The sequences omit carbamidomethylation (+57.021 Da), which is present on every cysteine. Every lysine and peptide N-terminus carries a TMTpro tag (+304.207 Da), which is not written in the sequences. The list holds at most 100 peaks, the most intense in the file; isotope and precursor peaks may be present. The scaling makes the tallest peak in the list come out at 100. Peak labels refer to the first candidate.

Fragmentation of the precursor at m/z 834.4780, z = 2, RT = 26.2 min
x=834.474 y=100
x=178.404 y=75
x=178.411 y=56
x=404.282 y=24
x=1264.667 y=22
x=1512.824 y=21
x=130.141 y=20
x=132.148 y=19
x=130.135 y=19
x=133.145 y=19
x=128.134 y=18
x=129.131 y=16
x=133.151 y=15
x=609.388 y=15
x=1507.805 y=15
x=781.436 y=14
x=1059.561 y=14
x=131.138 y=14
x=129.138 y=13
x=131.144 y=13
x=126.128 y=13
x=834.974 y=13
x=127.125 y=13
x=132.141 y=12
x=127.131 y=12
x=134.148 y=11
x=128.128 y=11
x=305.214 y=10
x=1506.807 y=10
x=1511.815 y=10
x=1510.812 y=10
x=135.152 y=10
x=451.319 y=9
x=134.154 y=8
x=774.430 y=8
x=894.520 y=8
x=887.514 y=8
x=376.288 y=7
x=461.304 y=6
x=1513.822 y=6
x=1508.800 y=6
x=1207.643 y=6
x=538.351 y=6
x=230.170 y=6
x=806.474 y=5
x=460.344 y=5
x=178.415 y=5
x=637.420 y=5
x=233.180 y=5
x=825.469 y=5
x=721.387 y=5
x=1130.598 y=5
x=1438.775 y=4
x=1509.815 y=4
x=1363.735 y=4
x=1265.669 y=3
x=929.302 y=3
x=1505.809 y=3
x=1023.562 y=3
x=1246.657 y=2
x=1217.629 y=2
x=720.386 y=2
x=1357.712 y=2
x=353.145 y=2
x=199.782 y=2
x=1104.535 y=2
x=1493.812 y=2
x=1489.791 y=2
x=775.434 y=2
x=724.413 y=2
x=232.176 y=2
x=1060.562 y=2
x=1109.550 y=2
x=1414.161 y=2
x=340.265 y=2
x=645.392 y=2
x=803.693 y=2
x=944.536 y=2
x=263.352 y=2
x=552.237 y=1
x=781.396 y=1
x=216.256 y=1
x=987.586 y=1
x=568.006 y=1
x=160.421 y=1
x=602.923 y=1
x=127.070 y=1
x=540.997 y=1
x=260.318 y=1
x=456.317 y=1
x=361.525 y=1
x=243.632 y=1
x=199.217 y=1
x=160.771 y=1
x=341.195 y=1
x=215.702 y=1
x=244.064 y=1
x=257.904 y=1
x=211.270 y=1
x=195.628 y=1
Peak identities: 451.319 y(1) +K, 538.351 y(2) +S, 609.388 y(3) +A, 724.413 y(4) +D, 781.436 y(5) +G, 894.520 y(6) +I, 1023.562 y(7) +E, 1207.643 y(9) +PS, 1264.667 y(10) +G, 404.282 b(1) +V, 461.304 b(2) +G, 645.392 b(4) +PS, 774.430 b(5) +E, 887.514 b(6) +I, 944.536 b(7) +G, 1059.561 b(8) +D, 1130.598 b(9) +A, 1217.629 b(10) +S, 1246.657 y(10)-H2O, 376.288 a(1), 825.469 precursor-H2O^2+, 834.474 precursor^2+, 305.214 whole tag, 126.128 reporter, 127.125 reporter, 127.131 reporter, 128.128 reporter, 128.134 reporter, 129.131 reporter, 129.138 reporter, 130.135 reporter, 130.141 reporter, 131.138 reporter, 131.144 reporter, 132.141 reporter, 132.148 reporter, 133.145 reporter, 133.151 reporter, 134.148 reporter, 134.154 reporter, 135.152 reporter, 775.434 b(5) iso1, 834.974 precursor^2+ iso1, 1060.562 b(8) iso1, 1265.669 y(10) iso1
Putative peptide: VGPSEIGDASK - 0.99
PTMs: only the fixed ones; Chemical formula: C60[13C]14H124N14[15N]4O24; Calculated mass: 1666.9387 Da; Explained intensity: 64%; Bonds covered: 9 of 10; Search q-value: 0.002; Protein: Filamin-C (FLNC, Q14315); Location: 2033-2043; Peptide ends: one end was not made by the enzyme; Order taken from the database: P3-S4

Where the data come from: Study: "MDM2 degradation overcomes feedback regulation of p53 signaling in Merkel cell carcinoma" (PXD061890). The sample was sourced from Homo sapiens. The protein sample was treated with trypsin for digestion. Measured on Orbitrap Fusion Lumos (HCD).